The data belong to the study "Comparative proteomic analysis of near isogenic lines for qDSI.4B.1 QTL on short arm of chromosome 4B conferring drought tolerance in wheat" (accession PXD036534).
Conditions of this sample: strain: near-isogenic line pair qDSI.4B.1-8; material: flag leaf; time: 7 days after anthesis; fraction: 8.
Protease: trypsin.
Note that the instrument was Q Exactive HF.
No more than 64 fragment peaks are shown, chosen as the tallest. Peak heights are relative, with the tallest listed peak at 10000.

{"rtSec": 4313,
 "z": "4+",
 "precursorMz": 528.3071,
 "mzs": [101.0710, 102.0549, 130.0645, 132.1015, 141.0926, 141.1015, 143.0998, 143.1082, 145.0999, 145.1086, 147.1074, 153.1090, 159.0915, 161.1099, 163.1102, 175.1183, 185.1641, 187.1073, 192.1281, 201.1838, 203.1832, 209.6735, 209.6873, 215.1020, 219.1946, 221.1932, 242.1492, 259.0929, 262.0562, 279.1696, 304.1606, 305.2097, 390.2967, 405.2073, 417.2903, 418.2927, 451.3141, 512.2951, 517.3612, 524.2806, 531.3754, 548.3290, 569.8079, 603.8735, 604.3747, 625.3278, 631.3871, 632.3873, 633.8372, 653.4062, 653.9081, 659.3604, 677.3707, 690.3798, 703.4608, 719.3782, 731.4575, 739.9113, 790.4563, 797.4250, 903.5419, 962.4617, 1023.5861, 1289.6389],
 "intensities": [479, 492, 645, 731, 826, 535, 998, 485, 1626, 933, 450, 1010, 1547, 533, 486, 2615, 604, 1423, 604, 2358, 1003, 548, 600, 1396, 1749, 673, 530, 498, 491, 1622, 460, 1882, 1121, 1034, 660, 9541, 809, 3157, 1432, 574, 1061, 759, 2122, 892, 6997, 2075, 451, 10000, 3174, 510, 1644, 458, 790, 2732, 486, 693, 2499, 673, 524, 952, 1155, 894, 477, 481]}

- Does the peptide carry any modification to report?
  Yes, namely an iTRAQ 8-plex tag on the N-terminus and an iTRAQ 8-plex tag on K9.

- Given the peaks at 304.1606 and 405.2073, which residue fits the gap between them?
  gap=101.0467; residue=threonine (T); residue mass=101.0477

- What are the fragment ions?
  101.0710 immonium Q | 102.0549 immonium E | 159.0915 immonium W | 175.1183 y1 | 187.1073 internal-VD-CO | 215.1020 internal-VD | 242.1492 internal-IQ | 304.1606 y2 | 305.2097 whole tag | 390.2967 a1 | 405.2073 y3 | 418.2927 b1 | 512.2951 y5(2+) | 517.3612 b2 | 569.8079 y6(2+) | 625.3278 y7-NH3(2+) | 632.3873 b3 | 633.8372 y7(2+) | 690.3798 y8(2+) | 703.4608 a4 | 731.4575 b4 | 739.9113 y9(2+) | 797.4250 y10(2+) | 1023.5861 y5

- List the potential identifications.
  [iTRAQ8plex]-LVDVIQDWK[iTRAQ8plex]TER (firm)

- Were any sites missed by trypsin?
  1 skipped, after K9.

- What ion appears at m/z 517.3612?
  m/z: 517.3612 | Ion: b2 | Description: the first 2 residues (LV), charge 1+